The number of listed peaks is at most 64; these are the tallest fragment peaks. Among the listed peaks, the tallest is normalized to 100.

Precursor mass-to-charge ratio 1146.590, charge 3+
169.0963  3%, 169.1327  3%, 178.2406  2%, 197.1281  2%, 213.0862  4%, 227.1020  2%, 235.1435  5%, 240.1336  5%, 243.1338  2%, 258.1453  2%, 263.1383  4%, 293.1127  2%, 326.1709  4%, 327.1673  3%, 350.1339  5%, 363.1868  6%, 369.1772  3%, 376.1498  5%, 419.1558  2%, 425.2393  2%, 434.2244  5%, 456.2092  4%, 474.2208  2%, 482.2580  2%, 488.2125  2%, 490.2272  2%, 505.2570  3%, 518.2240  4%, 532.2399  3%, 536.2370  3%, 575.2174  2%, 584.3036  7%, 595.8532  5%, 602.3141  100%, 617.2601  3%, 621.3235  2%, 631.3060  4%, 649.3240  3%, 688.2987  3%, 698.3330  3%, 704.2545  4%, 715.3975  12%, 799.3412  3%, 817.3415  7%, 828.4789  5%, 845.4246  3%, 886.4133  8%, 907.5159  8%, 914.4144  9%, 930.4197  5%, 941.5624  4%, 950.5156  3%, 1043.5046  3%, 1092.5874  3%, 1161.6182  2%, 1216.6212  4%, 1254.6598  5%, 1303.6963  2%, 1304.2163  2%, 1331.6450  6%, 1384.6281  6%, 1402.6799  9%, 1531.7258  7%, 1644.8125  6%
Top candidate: KIGELEVGQM(+15.99)ENIS(+79.97)PGQIIDEPIRPVNIPR
Reliability: 0.60
Runners-up: none of these (confidence 0.40)
Peak identities: 595.8532 y10²⁺, 907.5159 y16²⁺
Probable second peptide in the scan: VYEGSILEADC(+57.02)DILIPAASEK [z=2] - 263.1383 b2, 363.1868 y3, 434.2244 y4, 536.2370 b5, 602.3141 y6, 649.3240 b6, 715.3975 y7, 828.4789 y8, 941.5624 y9, 1216.6212 y11, 1331.6450 y12, 1402.6799 y13, 1531.7258 y14, 1644.8125 y15

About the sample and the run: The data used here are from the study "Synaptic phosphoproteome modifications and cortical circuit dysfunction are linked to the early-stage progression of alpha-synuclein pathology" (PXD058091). Biological source: Mus musculus. Sample details: strain: C57; material: sensorimotor cortex homogenate; treatment: alpha-synuclein preformed fibrils; time: 3 months post-injection; extract: phosphopeptide enrichment (PolyMAC). Proteolysis was carried out with trypsin. Spectra from Orbitrap Fusion Lumos, fragmentation method HCD.